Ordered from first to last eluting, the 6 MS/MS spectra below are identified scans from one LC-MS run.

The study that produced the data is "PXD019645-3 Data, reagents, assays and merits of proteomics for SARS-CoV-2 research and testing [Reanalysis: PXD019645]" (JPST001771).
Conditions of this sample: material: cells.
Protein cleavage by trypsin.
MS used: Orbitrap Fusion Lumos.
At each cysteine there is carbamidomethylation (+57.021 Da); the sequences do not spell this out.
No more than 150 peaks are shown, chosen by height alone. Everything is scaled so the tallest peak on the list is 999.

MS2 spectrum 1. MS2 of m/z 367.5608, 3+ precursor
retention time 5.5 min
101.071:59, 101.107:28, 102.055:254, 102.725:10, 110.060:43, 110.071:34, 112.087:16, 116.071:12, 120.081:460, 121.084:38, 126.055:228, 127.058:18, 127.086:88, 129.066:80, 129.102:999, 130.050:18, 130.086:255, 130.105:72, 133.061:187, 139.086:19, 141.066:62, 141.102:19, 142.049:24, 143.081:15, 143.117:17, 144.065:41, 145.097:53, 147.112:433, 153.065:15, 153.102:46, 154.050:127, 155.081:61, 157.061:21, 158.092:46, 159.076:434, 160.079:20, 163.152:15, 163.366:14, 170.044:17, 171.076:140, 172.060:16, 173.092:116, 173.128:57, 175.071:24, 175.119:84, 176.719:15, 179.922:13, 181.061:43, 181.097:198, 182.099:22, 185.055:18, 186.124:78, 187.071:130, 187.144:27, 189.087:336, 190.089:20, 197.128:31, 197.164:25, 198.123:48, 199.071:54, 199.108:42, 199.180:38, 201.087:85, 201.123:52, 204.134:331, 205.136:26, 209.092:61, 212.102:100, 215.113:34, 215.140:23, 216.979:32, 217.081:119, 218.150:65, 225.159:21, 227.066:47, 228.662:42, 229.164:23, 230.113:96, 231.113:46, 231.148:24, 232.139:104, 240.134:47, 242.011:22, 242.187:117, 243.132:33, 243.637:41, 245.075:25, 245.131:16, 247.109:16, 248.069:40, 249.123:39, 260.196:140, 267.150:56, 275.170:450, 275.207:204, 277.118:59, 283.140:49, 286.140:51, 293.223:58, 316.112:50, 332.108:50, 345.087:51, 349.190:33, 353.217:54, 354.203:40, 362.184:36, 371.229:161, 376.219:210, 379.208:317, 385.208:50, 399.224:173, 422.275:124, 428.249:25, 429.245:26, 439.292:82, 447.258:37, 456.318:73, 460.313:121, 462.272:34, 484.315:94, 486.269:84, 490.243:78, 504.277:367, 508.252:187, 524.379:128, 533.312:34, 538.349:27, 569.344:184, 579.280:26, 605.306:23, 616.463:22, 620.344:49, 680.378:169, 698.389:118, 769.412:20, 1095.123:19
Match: LKELIGATAGK
Conf.: very strong
Observed mass: 1099.661 Da
Ions assigned: y1-H2O 129.102; y3 275.170; y1 147.112; y6 504.277; y2 204.134; y1-NH3 130.086; E immonium 102.055; y4 376.219; b3 371.229; b2 242.187; int. GAT-H2O 212.102; int. GAT 230.113; b4 484.315; y6-H2O 486.269; y2-H2O 186.124; a4 456.318; y1-H2O M+1 130.105; b3-H2O 353.217; y6-H2O++ 243.637; b3-NH3 354.203; y5 447.258; K immonium 101.107; y2 M+1 205.136; y5-H2O 429.245; b2-NH3 225.159

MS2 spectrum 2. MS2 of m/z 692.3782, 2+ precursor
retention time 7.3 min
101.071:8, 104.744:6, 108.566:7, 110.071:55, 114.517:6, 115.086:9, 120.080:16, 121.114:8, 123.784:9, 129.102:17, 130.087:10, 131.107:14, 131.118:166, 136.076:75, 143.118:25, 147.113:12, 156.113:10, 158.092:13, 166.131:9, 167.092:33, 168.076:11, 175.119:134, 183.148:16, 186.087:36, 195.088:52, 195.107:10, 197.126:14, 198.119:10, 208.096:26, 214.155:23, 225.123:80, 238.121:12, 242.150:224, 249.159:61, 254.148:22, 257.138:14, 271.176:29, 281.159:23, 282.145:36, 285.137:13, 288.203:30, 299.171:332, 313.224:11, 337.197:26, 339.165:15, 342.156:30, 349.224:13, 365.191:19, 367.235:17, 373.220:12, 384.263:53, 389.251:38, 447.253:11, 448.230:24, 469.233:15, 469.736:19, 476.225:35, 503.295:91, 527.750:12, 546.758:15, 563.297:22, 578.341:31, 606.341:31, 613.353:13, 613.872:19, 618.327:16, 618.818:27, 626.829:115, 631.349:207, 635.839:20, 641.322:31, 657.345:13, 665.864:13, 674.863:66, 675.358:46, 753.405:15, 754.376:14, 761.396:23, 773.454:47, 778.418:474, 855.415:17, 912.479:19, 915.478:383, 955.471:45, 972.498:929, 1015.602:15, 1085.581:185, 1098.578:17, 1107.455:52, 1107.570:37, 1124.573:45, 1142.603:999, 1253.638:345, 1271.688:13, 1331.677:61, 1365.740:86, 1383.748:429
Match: LQGIGHFQNTIR
Conf.: very strong
Observed mass: 1382.742 Da
Ions assigned: y10 1142.603; y8 972.498; y6 778.418; prec 1383.748; y7 915.478; y11-NH3 1253.638; b3 299.171; b2 242.150; y5 631.349; y9 1085.581; y1 175.119; y11-H2O++ 626.829; y4 503.295; b2-NH3 225.123; H immonium 110.071; int. GH 195.088; y8-NH3 955.471; y3 389.251; b3-NH3 282.145; int. QG 186.087; int. GH-CO 167.092; a6 578.341; b6 606.341; int. GHF 342.156; y2 288.203; a3 271.176; b3-H2O 281.159; a2 214.155; y6-NH3 761.396; y10-NH3++ 563.297; y11++ 635.839; int. GIGH 365.191; F immonium 120.080; b7 753.405; int. HF-CO 257.138; int. HF 285.137; y1-NH3 158.092; Q immonium 101.071

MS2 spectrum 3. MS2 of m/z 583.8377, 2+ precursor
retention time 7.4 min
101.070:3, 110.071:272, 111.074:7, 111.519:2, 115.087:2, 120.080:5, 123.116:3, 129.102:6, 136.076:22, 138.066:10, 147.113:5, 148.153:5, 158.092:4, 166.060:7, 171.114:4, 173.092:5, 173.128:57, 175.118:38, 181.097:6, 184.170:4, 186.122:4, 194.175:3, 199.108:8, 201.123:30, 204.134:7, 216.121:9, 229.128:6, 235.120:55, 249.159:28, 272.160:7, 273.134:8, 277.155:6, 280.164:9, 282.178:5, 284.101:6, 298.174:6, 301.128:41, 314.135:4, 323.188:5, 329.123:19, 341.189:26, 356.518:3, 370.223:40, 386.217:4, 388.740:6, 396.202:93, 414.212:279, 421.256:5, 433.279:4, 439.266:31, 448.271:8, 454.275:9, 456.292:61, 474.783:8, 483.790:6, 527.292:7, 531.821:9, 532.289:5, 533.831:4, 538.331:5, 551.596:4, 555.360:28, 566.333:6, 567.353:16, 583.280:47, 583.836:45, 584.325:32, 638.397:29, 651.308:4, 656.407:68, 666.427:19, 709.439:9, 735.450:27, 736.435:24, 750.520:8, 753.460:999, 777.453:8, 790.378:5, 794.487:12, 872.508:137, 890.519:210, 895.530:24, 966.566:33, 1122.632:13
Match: LYHPTVPLAR
Conf.: very strong
Observed mass: 1165.661 Da
Ions assigned: y7 753.460; b3 414.212; H immonium 110.071; y8 890.519; y8-H2O 872.508; b3-H2O 396.202; y6 656.407; y4 456.292; int. TV-CO 173.128; int. HP 235.120; prec++ 583.836; int. YH 301.128; y1 175.118; y4-NH3 439.266; int. TV 201.123; y6-H2O 638.397; a2 249.159; y5 555.360; y7-H2O 735.450; y7-NH3 736.435; Y immonium 136.076; int. PTV-H2O 280.164; int. YH-CO 273.134; int. PT 199.108; H immonium M+1 111.074; y9++ 527.292; int. PTV 298.174; int. PT-H2O 181.097; y2-NH3 229.128; b2 277.155; int. PLA 282.178; y5-NH3 538.331; a3 386.217; y1-NH3 158.092; int. PT-CO 171.114

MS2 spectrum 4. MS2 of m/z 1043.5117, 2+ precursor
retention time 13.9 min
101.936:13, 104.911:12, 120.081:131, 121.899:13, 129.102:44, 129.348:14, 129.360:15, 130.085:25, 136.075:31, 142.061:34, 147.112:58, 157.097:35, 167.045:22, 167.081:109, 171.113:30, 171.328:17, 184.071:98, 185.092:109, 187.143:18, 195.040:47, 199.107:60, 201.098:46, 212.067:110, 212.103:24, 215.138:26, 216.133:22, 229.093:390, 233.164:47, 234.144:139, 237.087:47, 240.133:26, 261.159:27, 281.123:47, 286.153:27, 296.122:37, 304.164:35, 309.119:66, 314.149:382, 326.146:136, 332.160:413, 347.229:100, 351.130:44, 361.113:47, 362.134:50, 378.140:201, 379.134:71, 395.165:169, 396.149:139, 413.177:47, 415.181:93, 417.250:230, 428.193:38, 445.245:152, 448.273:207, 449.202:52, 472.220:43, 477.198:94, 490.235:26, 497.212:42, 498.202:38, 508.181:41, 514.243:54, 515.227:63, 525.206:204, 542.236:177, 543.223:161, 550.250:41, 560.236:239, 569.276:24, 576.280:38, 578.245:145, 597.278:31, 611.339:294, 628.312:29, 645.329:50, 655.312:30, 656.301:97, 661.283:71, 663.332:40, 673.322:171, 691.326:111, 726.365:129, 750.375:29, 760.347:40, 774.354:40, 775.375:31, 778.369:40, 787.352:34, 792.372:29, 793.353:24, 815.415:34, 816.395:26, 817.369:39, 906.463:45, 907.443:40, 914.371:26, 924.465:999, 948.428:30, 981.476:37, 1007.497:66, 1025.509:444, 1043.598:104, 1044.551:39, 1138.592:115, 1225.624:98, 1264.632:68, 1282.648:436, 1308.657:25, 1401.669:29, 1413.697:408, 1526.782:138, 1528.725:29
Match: NNPSFIMGSITPTDYTLSK
Conf.: very strong
Observed mass: 2085.009 Da
Ions assigned: y8 924.465; y9 1025.509; y12 1282.648; int. PSF 332.160; y13 1413.697; b2 229.093; int. PSF-H2O 314.149; y5 611.339; b5 560.236; y4 448.273; b5-H2O 542.236; b6 673.322; b4-H2O 395.165; b5-NH3 543.223; int. PSFI 445.245; int. PTDYT 578.245; b4-NH3 396.149; y2 234.144; y14 1526.782; b3 326.146; F immonium 120.081; y6 726.365; y10 1138.592; int. PTDYTL 691.326; b2-NH3 212.067; int. PS 185.092; int. PS-H2O 167.081; y3 347.229; y11 1225.624; b6-NH3 656.301; int. PTDY 477.198; int. TPTD 415.181; y12-H2O 1264.632; y9-H2O 1007.497; b3-NH3 309.119; int. TP 199.107; y1 147.112; b4 413.177; int. FI-CO 233.164; a2 201.098; y8-H2O 906.463; y1-H2O 129.102; y8-NH3 907.443; int. PSFIM 576.280; int. PS-CO 157.097; b7-NH3 787.352; Y immonium 136.075; int. TP-CO 171.113; b6-H2O 655.312; b9 948.428; int. FI 261.159; int. IT 215.138; y1-NH3 130.085; int. NP 212.103; y2-H2O 216.133; int. IT-CO 187.143

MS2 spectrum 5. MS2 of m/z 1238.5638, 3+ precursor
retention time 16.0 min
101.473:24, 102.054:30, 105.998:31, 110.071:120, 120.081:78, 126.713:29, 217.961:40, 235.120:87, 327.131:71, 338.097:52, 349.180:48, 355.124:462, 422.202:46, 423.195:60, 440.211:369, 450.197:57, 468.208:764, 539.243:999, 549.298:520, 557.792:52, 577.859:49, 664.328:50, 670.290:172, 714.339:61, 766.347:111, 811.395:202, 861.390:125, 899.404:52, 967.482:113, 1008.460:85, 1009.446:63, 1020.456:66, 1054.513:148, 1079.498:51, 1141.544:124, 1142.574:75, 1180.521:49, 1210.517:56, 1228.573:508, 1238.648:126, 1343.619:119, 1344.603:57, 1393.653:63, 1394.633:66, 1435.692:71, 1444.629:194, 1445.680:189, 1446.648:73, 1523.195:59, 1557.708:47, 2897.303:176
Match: (-17.03)-QNEIAMFPHEVNHFFSGSTITDSSSGVFDSISSR
Conf.: strong
Observed mass: 3712.670 Da
Ions assigned: b5 539.243; b4 468.208; y5 549.298; y12 1228.573; b3 355.124; a4 440.211; y7 811.395; y14 1444.629; y27 2897.303; b6 670.290; y10 1054.513; y11 1141.544; H immonium 110.071; y13 1343.619; y9 967.482; int. PH 235.120; F immonium 120.081; a3 327.131; b4-H2O 450.197; b3-NH3 338.097; y6 664.328; b10 1180.521; y3 349.180; y15 1557.708; E immonium 102.054

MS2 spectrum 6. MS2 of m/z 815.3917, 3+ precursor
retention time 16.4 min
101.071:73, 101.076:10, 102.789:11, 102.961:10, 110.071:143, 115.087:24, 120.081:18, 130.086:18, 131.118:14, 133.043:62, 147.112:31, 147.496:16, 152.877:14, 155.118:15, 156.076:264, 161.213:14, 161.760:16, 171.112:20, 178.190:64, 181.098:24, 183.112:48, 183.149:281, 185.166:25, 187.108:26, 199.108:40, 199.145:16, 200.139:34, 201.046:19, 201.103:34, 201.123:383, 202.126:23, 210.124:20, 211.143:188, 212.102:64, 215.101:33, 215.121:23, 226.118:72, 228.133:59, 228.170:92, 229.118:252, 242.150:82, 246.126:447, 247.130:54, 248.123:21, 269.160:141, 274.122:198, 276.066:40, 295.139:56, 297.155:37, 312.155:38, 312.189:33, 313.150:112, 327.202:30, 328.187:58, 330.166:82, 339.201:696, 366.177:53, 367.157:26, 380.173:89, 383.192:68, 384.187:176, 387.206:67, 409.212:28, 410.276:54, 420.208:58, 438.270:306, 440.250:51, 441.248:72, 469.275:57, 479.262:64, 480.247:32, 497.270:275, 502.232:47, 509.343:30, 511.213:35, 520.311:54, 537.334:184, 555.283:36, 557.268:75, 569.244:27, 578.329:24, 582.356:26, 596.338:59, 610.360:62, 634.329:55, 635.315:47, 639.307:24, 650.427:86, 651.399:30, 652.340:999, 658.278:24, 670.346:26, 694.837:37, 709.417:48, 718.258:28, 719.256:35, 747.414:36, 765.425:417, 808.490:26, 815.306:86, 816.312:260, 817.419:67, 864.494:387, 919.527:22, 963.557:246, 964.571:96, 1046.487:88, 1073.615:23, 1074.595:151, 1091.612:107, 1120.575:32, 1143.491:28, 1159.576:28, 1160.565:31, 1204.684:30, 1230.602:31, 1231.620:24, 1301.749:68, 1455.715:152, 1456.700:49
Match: CLLDVICDPQALNDFLHGSEK
Conf.: very strong
Observed mass: 2443.153 Da
Ions assigned: y6-H2O 652.340; a2 246.126; b2 274.122; y13 1455.715; H immonium 110.071; y9 1046.487; y5 557.268; Q immonium 101.071; y7 817.419; b3 387.206; a1 133.043; int. LDV 328.187; y4 420.208; a2 M+1 247.130; b4 502.232; int. PQA 297.155; y11 1230.602; y1 147.112; y10 1159.576; y7++ 409.212; y6 670.346; int. PQALND 639.307; F immonium 120.081; y1-NH3 130.086